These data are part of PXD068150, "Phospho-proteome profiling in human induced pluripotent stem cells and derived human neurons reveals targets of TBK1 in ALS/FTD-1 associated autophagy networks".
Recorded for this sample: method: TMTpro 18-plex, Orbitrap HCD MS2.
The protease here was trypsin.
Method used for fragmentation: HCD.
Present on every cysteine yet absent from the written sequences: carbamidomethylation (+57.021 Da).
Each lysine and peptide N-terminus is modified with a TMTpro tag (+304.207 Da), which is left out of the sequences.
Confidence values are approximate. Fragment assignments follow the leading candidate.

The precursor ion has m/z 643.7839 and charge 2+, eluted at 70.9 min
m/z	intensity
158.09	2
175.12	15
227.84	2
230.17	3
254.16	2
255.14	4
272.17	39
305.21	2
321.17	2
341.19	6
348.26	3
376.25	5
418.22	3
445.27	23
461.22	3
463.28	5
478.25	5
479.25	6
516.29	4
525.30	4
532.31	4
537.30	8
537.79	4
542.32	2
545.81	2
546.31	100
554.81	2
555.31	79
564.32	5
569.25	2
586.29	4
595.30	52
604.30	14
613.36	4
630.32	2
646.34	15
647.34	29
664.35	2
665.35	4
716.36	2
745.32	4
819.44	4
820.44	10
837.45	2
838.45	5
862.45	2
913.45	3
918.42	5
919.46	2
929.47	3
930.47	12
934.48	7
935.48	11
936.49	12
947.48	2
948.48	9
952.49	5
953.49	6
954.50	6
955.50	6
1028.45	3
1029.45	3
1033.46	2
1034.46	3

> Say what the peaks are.
175.12: y1+ +R | 272.17: y2+ +P | 376.25: b1+ +A | 158.09: y1-NH3+ | 254.16: y2-H2O+ | 255.14: y2-NH3+ | 341.19: y3-H3PO4+ | 478.25: y4-H3PO4+ | 646.34: y6-H3PO4+ | 445.27: b2-H3PO4+ | 542.32: b3-H3PO4+ | 613.36: b4-H3PO4+ | 348.26: a1+ | 305.21: whole tag

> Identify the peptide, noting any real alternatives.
{"AS(ph)PAHS(ph)PR": 0.99}

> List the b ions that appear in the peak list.
b1.

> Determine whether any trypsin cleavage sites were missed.
No missed cleavages.